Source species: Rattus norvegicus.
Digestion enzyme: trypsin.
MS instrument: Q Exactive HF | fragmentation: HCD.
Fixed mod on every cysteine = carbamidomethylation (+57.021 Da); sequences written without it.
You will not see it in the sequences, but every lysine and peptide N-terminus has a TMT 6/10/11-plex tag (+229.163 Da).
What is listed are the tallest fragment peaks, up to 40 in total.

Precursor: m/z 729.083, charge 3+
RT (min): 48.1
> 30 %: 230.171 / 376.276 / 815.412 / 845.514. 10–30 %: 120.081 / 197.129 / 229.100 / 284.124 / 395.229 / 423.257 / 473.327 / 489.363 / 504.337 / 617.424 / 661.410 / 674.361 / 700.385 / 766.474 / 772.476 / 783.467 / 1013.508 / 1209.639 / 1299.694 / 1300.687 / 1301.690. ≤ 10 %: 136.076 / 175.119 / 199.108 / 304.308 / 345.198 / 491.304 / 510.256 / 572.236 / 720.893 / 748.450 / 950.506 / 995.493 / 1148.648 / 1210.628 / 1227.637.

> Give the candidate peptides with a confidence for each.
ENAGVDPTLTIPMIQK
Certainty: high

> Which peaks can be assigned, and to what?
845.514 y5 | 815.412 b6 | 376.276 y1 | 230.171 whole tag | 504.337 y2 | 700.385 b5 | 1209.639 b10-H2O | 617.424 y3 | 1013.508 b8 | 423.257 y5 2+ | 229.100 internal PM | 199.108 internal PT | 748.450 y4 | 995.493 b8-H2O | 1210.628 b10-NH3 | 1227.637 b10

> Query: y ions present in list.
y1, y2, y3, y4 and y5.

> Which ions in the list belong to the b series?
b5, b6, b8 and b10.

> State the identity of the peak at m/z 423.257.
m/z 423.257 corresponds to y5 2+, i.e. the last 5 residues (PMIQK), charge 2+.